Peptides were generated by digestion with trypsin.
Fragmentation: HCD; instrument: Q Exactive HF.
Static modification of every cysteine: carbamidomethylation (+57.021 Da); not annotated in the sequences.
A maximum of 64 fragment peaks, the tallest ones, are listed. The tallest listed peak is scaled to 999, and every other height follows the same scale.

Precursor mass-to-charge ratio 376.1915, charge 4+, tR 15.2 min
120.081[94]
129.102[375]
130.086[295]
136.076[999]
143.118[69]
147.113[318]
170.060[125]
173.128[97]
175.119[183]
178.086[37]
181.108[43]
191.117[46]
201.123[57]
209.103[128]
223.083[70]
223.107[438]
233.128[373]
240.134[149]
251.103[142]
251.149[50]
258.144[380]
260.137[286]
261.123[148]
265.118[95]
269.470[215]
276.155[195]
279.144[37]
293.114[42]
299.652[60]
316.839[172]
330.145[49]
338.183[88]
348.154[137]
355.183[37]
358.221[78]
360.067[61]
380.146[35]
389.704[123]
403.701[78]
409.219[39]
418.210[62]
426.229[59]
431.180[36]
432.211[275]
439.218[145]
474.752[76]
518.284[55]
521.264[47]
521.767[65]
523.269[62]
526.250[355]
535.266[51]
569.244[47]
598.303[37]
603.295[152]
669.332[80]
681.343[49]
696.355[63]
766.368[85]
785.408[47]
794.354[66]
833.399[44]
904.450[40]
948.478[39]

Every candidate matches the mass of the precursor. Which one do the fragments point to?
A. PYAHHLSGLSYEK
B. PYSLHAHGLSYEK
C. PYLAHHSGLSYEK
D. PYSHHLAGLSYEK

B

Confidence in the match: 0.99
Ion assignments: 136.076 is Y immonium | 223.107 is internal YS-CO | 258.144 is y2-H2O | 129.102 is y1-H2O | 233.128 is a2 | 526.250 is y4 | 147.113 is y1 | 130.086 is y1-NH3 | 432.211 is b8^2+ | 269.470 is b7^3+ | 276.155 is y2 | 261.123 is b2 | 439.218 is y3 | 251.103 is internal YS | 348.154 is b3 | 209.103 is internal HA | 173.128 is internal SL-CO | 265.118 is internal YE-CO | 338.183 is internal SLH | 669.332 is b6 | 403.701 is b7^2+ | 696.355 is y6 | 523.269 is b10-H2O^2+ | 299.652 is b5^2+ | 201.123 is internal SL | 251.149 is internal LH | 330.145 is b3-H2O | 521.264 is y9^2+ | 181.108 is internal HA-CO | 293.114 is internal YE | 904.450 is y8 | 409.219 is internal SLHA | 355.183 is b10^3+ | 598.303 is b5 | 380.146 is internal SYE